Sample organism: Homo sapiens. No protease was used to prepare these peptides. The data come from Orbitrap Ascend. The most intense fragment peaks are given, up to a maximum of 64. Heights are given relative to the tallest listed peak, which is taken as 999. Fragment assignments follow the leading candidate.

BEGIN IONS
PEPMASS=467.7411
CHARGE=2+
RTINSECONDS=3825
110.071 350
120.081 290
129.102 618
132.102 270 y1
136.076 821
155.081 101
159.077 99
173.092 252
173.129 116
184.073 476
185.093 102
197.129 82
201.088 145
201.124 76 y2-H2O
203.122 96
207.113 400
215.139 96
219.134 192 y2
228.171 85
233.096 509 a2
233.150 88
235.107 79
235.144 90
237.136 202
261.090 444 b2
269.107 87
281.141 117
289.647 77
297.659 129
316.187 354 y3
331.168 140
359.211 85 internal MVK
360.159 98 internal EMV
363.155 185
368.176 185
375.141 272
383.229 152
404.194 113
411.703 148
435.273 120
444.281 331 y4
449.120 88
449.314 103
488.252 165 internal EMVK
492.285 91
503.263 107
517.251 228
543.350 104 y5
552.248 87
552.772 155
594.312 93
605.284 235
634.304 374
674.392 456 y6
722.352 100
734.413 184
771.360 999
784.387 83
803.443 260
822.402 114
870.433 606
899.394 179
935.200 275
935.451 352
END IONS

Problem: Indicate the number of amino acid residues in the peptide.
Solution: It contains 8 residues.

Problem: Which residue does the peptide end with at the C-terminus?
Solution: That is leucine or isoleucine (L/I).

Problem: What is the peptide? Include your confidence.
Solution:
- MEMVKPSL | near certain

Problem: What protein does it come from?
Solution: DNA-directed RNA polymerase II subunit RPB2 (POLR2B, P30876), residues 298 to 305.

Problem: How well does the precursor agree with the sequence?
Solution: m/z (calc) = 467.7405; error = +1.4 ppm.

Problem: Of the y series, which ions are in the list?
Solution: y1, y2, y3, y4, y5 and y6.